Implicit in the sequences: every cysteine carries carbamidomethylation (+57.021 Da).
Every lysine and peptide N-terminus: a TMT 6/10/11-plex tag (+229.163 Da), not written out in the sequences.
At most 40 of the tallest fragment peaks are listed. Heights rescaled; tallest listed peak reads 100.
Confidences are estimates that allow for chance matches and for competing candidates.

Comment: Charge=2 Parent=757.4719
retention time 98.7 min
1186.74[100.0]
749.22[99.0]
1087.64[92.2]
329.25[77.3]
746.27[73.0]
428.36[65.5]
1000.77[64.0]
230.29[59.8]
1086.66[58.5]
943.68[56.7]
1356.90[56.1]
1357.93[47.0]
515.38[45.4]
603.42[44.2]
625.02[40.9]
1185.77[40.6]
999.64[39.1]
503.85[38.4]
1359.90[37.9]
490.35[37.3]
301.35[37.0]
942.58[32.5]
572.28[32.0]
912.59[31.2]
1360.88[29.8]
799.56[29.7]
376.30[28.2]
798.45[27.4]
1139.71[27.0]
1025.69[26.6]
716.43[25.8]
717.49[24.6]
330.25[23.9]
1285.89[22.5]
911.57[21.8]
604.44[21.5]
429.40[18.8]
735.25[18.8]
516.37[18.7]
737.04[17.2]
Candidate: VVSGPEILNK
Posterior probability: 0.99
Calculated mass: 1512.9281 Da | Mass error: +0.7 ppm | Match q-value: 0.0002 | Observed mass: 1512.929 Da
Peak annotations: a1 301.35; b1 329.25; y1 376.30; b2 428.36; b2 13C 429.40; y2 490.35; b3 515.38; b3 13C 516.37; b4 572.28; y3 603.42; y3 13C 604.44; y4 716.43; b6 798.45; b7 911.57; y6 942.58; y7 999.64; y8 1086.66; y9 1185.77

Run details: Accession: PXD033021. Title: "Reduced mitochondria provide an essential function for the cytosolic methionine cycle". The specimen is from Paratrimastix pyriformis. Conditions of this sample: material: cells; tmt channels: differential centrifugation subcellular fractions (LOPIT). Proteolysis was carried out with trypsin. The instrument was Orbitrap Fusion, and the fragmentation method was CID. Fragments were measured at unit resolution, so match them within 0.5 m/z.